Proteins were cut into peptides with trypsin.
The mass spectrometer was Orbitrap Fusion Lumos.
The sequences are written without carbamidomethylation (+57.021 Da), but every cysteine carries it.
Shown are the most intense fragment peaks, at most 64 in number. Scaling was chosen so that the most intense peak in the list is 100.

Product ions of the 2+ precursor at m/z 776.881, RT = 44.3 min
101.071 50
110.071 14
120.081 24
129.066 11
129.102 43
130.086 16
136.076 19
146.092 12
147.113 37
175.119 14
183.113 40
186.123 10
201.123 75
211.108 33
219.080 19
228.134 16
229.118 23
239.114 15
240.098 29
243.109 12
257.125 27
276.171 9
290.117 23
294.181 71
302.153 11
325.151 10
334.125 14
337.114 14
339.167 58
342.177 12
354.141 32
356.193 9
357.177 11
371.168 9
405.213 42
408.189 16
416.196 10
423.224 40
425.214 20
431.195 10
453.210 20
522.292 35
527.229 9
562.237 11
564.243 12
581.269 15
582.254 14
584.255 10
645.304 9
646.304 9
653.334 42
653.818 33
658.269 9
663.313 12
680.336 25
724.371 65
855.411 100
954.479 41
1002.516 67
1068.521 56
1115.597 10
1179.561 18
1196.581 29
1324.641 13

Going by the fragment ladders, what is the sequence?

The precursor at m/z 776.881 with charge 2+ has a neutral mass of 1551.747 Da.

Take water plus a proton (19.018) as the start and read the y series from the C-terminus:
y1 147.113: +128.095 = K
y2 294.181: +147.068 = F
y3 423.224: +129.043 = E
y4 522.292: +99.068 = V
y5 653.334: +131.042 = M
y6 724.371: +71.037 = A
y7 855.411: +131.040 = M
y8 954.479: +99.068 = V
y9 1068.521: +114.042 = N
y10 1196.581: +128.060 = Q
y11 1324.641: +128.060 = Q
From: last y ion; to: whole peptide (MH+); difference: 228.11 = maybe D + L/I, or E + V; order not shown

The b ladder begins at 1.007 (a proton) and is read from the N-terminus:
b2 229.118: +228.111 = maybe D + L/I, or E + V, or M + P; order not shown
b3 357.177: +128.059 = Q

So far the sequence reads {228.111}QQNVMAMVEFK, with masses in place of the unread parts.

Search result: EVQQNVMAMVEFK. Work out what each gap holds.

EV weighs 228.111, for the gap of 228.111.
Total: 1551.743 Da calculated, 1551.747 Da from the precursor.

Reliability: 99%
Ion assignments:
Imm-Q: 101.071
Imm-F: 120.081
y1-H2O: 129.102
y1-NH3: 130.086
y1: 147.113
a2: 201.123
b2-H2O: 211.108
int(VQ): 228.134
b2: 229.118
int(QN): 243.109
int(QQ): 257.125
y2-H2O: 276.171
y2: 294.181
int(VMA): 302.153
int(MAM): 334.125
b3-H2O: 339.167
int(QNV): 342.177
int(VQQ): 356.193
b3: 357.177
int(QQN): 371.168
y3-H2O: 405.213
int(NVMA): 416.196
y3: 423.224
int(AMVE): 431.195
y4: 522.292
b5-H2O: 581.269
b5-NH3: 582.254
y5: 653.334
y11-H2O(2+): 653.818
b6-H2O: 680.336
y6: 724.371
y7: 855.411
y8: 954.479
y9: 1068.521
y10-NH3: 1179.561
y10: 1196.581
y11: 1324.641